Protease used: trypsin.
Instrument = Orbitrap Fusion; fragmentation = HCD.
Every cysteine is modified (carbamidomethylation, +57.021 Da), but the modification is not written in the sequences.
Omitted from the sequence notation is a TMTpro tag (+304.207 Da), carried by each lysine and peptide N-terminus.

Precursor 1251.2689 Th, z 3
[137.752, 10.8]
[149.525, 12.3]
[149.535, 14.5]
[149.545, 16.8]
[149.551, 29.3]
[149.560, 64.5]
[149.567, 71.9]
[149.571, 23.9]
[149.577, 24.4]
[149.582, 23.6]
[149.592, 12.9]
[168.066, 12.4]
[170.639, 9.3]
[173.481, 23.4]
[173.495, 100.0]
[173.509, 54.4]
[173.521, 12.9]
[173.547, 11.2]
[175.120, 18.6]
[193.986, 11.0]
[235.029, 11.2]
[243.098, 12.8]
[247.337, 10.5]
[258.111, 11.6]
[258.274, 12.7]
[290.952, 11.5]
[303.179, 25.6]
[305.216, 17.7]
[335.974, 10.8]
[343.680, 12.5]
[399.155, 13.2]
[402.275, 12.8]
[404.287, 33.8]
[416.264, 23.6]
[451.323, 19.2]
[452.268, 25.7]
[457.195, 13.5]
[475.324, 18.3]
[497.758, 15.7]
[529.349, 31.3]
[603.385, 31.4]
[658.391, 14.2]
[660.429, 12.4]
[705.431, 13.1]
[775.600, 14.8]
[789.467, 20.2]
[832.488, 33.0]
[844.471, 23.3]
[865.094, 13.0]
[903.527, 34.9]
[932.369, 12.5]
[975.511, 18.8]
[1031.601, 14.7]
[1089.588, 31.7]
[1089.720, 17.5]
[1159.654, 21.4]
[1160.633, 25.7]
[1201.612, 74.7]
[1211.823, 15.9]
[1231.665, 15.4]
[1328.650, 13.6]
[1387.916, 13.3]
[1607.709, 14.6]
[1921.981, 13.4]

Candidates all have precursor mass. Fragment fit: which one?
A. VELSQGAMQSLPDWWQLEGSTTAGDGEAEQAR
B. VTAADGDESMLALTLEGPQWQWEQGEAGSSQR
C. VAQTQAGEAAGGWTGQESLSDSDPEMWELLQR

C; VAQTQAGEAAGGWTGQESLSDSDPEMWELLQR.

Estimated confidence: 99%
Peaks accounted for: 175.120 = y1, 258.111 = internal AGE, 303.179 = y2, 305.216 = cleaved tag, 404.287 = b1, 416.264 = y3, 475.324 = b2, 529.349 = y4, 603.385 = b3, 658.391 = y5, 832.488 = b5, 844.471 = y6, 903.527 = b6, 975.511 = y7, 1089.588 = b8, 1160.633 = b9, 1201.612 = y9, 1231.665 = b10